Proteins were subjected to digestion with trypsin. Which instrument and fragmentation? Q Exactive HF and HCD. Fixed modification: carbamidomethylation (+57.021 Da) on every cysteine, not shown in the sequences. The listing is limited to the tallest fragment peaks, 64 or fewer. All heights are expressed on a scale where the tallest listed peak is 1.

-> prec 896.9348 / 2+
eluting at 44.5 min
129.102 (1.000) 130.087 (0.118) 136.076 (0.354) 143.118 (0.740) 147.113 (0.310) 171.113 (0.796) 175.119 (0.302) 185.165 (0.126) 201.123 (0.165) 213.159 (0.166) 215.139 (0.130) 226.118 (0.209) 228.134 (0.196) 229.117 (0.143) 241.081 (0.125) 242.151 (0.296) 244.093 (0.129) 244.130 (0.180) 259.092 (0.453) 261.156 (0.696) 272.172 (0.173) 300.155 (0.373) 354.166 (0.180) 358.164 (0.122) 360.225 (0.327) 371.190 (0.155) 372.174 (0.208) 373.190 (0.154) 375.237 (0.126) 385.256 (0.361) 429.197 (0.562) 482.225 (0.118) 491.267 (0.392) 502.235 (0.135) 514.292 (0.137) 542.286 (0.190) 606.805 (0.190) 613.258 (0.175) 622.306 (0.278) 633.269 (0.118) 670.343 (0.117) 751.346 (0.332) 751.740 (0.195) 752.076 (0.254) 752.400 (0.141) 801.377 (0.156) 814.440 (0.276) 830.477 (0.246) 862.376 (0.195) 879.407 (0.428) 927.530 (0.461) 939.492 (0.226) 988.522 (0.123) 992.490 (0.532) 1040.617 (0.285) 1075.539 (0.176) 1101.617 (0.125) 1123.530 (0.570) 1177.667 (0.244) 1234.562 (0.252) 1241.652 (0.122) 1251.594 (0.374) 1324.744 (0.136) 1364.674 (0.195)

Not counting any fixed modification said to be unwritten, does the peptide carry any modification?
No, there is none to report.

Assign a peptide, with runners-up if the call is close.
AVEELQMLQEMMVNK (99%)

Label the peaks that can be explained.
y1-H2O at 129.102, y1-NH3 at 130.087, a2 at 143.118, y1 at 147.113, b2 at 171.113, int. VE-CO at 201.123, int. VE at 229.117, int. EE-H2O at 241.081, int. LQ at 242.151, y2-NH3 at 244.130, int. EE at 259.092, y2 at 261.156, b3 at 300.155, int. EEL-H2O at 354.166, y3 at 360.225, int. ELQ at 371.190, int. EEL at 372.174, int. LQM at 373.190, b4 at 429.197, y4 at 491.267, int. ELQM at 502.235, b5 at 542.286, y5 at 622.306, b6 at 670.343, y6 at 751.346, b7 at 801.377, y7-NH3 at 862.376, y7 at 879.407, y8 at 992.490, y9 at 1123.530, y10-NH3 at 1234.562, y10 at 1251.594, y11 at 1364.674

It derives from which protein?
Uncharacterized protein (pdam_00018029, A0A3M6TBV0, Pocillopora damicornis), residues 20 to 34 (other genes whose proteins hold it: 1).

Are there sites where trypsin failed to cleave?
None present.

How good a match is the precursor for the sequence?
From the calculated m/z, 896.9357, an error of -1.0 ppm follows.